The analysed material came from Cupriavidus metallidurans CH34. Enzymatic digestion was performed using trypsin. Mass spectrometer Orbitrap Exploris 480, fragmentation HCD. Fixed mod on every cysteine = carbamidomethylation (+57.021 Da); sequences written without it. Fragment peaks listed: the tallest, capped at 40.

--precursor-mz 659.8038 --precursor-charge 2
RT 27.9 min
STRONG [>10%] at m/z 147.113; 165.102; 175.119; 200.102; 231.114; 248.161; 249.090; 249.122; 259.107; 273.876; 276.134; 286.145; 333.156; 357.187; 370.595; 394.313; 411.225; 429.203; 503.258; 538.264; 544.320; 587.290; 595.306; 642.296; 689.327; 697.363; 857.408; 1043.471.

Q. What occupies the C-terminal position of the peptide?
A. R = arginine.

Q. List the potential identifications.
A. FQGEPAADEAQR - 99%

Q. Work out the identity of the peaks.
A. 175.119 -> y1; 503.258 -> y4; 689.327 -> y6; 857.408 -> y8; 429.203 -> y8++; 1043.471 -> y10; 276.134 -> b2; 333.156 -> b3; 357.187 -> y3-NH3; 259.107 -> b2-NH3; 200.102 -> int. AQ

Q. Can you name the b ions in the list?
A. b2 and b3.

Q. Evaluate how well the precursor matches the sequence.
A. We calculate m/z 659.8047, so the error is -1.4 ppm.

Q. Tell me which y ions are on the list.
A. y1, y4, y6, y8 and y10.